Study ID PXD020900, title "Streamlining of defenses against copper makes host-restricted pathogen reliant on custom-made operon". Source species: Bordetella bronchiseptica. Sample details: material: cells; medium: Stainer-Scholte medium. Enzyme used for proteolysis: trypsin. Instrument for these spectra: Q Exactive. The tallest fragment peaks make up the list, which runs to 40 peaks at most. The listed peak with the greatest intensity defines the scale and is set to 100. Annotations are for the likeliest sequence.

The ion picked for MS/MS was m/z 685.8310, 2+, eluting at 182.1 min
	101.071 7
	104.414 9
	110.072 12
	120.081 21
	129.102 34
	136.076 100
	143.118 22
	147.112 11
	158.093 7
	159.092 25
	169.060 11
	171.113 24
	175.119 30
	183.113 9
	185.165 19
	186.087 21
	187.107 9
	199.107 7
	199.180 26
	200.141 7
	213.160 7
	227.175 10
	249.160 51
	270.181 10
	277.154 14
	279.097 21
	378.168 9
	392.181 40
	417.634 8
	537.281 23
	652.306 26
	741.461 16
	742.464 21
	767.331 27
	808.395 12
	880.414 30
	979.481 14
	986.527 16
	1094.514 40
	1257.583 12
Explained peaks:
ion	m/z
imm(Q)	101.07
imm(F)	120.08
imm(Y)	136.08
y(1)-NH3+	158.09
y(1)+	175.12
int. VL-CO	185.17
int. VL	213.16
a(2)+	249.16
b(2)+	277.15
int. YD	279.10
int. YDV	378.17
b(3)+	392.18
y(4)+	537.28
y(5)+	652.31
y(6)+	767.33
y(7)+	880.41
y(8)+	979.48
y(9)+	1094.51
y(10)+	1257.58
Call: IYDVLDDFQSR
How sure: 0.99
Modifications: none; Formula: C61H91N15O21; Calculated mass: 1369.6514 Da; Error: -2.9 ppm; Cleavages seen: 8 of 10; Protein match: Type III restriction enzyme (BB0913, A0A0H3LRK7); Protein positions: 214-224; Taxon: Bordetella bronchiseptica; Neutral mass: 1369.647 Da